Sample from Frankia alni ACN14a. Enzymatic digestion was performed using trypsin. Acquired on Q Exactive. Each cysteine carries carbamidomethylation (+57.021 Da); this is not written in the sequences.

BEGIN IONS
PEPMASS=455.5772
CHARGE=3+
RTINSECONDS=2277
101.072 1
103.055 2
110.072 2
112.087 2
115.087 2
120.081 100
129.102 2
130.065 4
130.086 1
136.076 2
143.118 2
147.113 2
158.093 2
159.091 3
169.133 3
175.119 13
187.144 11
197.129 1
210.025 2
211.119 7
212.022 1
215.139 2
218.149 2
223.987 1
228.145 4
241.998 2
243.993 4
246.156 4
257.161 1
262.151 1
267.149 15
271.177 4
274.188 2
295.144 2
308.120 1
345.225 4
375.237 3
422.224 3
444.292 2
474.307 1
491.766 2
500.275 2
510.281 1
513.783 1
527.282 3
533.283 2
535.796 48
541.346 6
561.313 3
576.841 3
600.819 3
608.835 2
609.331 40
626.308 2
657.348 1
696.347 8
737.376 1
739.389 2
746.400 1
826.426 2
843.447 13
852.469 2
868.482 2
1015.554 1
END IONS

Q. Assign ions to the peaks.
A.
- 175.12: y1
- 274.19: y2
- 375.24: y3
- 561.31: y4
- 746.40: y6
- 843.45: y7
- 422.22: y7++
- 500.28: y8++
- 535.80: y9++
- 609.33: y10++
- 295.14: b2
- 158.09: y1-NH3
- 257.16: y2-NH3
- 826.43: y7-NH3
- 491.77: y8-NH3++
- 527.28: y9-NH3++
- 600.82: y10-NH3++
- 267.15: a2
- 228.15: internal AR
- 101.07: imm Q
- 112.09: imm R-NH3
- 120.08: imm F
- 159.09: imm W

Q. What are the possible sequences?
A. FFARPGQWTVR
Posterior probability: 99%

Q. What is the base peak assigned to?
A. You are looking at imm F at m/z 120.081, which corresponds to the immonium ion of phenylalanine.

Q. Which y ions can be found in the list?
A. y1, y2, y3, y4, y6, y7, y8, y9 and y10.

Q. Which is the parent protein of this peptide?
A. DUF1416 domain-containing protein (FRAAL0944, Q0RS55), residues 61 to 71.

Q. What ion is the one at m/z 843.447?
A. That's y7 at m/z 843.447, in other words the last 7 residues (PGQWTVR), charge 1+.